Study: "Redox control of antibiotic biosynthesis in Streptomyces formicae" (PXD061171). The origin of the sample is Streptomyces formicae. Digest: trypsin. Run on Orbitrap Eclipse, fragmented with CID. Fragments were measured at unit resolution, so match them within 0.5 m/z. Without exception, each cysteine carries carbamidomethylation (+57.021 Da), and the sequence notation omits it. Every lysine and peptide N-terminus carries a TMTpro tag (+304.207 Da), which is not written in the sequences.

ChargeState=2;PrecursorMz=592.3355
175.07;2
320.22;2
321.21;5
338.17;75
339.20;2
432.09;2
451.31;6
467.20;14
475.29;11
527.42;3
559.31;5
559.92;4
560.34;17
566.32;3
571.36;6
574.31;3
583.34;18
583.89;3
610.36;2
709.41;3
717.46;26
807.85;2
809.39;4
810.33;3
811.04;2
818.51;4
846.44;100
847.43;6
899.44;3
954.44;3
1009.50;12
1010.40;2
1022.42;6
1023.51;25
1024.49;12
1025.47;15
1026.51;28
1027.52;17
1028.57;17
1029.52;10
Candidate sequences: {"GIIEEYR": "85%", "another sequence or form": "15%"}
Mods: only the fixed ones; Chemical formula: C47[13C]7H87N11[15N]2O16; Theoretical neutral mass: 1182.6569 Da; Error: -0.4 ppm; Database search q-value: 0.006; Neutral mass: 1182.656 Da; Residues the ladder does not order: G1-I2, I3-E4
Peaks accounted for: {"y1": 175.07, "y2": 338.17, "y3": 467.20, "y5": 709.41, "b2": 475.29, "b4": 717.46, "b5": 846.44, "b6": 1009.50, "y2-H2O": 320.22, "y2-NH3": 321.21, "b3-NH3": 571.36, "a3": 560.34, "a5": 818.51, "precursor-H2O^2": 583.34, "b5+i": 847.43, "b6+i": 1010.40}